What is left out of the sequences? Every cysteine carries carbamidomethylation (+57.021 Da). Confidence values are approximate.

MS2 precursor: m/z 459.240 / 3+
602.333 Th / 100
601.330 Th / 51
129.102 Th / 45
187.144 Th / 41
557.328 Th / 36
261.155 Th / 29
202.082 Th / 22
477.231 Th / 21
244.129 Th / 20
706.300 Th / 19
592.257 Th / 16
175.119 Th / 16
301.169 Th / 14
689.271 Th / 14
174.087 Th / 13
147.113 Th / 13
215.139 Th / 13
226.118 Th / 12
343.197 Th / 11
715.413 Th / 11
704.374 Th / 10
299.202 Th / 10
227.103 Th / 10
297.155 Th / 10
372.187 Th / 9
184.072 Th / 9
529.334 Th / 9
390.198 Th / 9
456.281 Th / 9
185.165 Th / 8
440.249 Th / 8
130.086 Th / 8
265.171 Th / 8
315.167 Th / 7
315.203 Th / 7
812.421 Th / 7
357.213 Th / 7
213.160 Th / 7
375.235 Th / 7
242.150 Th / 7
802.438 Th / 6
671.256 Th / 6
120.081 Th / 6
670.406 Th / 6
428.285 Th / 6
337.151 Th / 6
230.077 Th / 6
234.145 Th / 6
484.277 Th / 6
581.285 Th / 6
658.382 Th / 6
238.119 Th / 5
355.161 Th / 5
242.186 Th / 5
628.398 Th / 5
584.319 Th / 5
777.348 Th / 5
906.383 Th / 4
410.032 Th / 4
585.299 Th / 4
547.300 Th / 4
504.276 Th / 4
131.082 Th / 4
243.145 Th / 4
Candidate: TLKDVLNDSENK (99%)
Calculated mass: 1374.6991 Da; Matched intensity: 44%; Bonds covered: 8 of 11; From protein: Utrophin (UTRN, P46939); Order not shown by the fragments: T1-L2, K3-V5
Fragment annotation: 147.113: y1 | 261.155: y2 | 131.082: y2(2+) | 390.198: y3 | 477.231: y4 | 592.257: y5 | 706.300: y6 | 581.285: y10(2+) | 215.139: b2 | 557.328: b5 | 670.406: b6 | 129.102: y1-18 | 130.086: y1-17 | 243.145: y2-18 | 244.129: y2-17 | 372.187: y3-18 | 689.271: y6-17 | 440.249: b4-18 | 187.144: a2 | 529.334: a5 | 343.197: internal KDV | 357.213: internal LKD | 456.281: internal LKDV

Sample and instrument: In terms of species, the sample is from Homo sapiens. Recorded for this sample: clinical group: histologically normal; time: adult; material: ovary; extract: basic reversed-phase peptide fractionation; method: basic reversed-phase fractionation, LTQ Orbitrap Elite; fraction: 01. Digestion: trypsin. Precursors were fragmented using HCD.